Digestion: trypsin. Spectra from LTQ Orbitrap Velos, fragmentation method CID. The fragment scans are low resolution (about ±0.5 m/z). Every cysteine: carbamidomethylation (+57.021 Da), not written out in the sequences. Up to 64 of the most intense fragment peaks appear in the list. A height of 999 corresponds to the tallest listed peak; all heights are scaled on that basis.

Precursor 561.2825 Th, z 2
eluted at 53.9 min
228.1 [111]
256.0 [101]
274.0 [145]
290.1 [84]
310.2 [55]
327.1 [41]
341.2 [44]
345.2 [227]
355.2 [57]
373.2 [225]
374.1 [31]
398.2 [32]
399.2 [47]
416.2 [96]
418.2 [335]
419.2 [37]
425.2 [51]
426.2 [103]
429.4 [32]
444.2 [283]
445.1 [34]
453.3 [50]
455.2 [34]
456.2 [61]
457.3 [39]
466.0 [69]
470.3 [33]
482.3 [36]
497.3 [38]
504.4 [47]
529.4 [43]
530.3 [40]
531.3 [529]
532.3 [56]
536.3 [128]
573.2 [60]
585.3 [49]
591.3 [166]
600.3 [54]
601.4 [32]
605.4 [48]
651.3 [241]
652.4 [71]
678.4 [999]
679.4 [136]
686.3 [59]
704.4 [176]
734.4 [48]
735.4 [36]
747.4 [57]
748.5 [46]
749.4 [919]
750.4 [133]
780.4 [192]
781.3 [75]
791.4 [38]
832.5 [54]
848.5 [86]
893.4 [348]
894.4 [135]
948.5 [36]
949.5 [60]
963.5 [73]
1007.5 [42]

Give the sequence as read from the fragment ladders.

With a charge of 2+, the precursor at m/z 561.2825 amounts to 1120.550 Da as a neutral molecule.

Here is the y series, read from the C-terminus and starting from water plus a proton (19.018):
y2 290.1: +271.1 = a gap consistent with D + R
y3 418.2: +128.1 = K/Q
y4 531.3: +113.1 = L/I
y5 678.4: +147.1 = F
y6 749.4: +71.0 = A
y7 848.5: +99.1 = V
y8 963.5: +115.0 = D
Remainder from the last y ion to MH+: 158.1 = a gap consistent with A + S, or G + T

The b ladder begins at 1.007 (a proton) and is read from the N-terminus:
b ion 274.0: +273.0 = a gap consistent with C(+57.02) + L/I, or S + W
b ion 373.2: +99.2 = V
b ion 444.2: +71.0 = A
b ion 591.3: +147.1 = F
b ion 704.4: +113.1 = L/I
b ion 832.5: +128.1 = K/Q
Taking water and the last b ion from MH+ leaves 271.0 = a gap consistent with D + R

Sequence with mass gaps: (158.1 Da)DVAFL(K/Q)(271.1 Da). Leu and Ile weigh the same, so both are written L.

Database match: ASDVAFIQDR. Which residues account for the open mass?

AS accounts for the 158.1 gap (calc. 158.069).
DR accounts for the 271.1 gap (calc. 271.128).
The whole peptide comes to 1120.551 Da, against 1120.550 measured.

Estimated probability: 0.99
Identified fragments: {"256.0": "b(3)-H2O+", "274.0": "b(3)+", "290.1": "y(2)+", "345.2": "a(4)+", "355.2": "b(4)-H2O+", "373.2": "b(4)+", "374.1": "b(4)+ M+1", "418.2": "y(3)+", "419.2": "y(3)+ M+1", "426.2": "b(5)-H2O+", "444.2": "b(5)+", "445.1": "b(5)+ M+1", "482.3": "y(8)++", "531.3": "y(4)+", "532.3": "y(4)+ M+1", "573.2": "b(6)-H2O+", "591.3": "b(6)+", "678.4": "y(5)+", "679.4": "y(5)+ M+1", "686.3": "b(7)-H2O+", "704.4": "b(7)+", "749.4": "y(6)+", "750.4": "y(6)+ M+1", "832.5": "b(8)+", "848.5": "y(7)+", "963.5": "y(8)+"}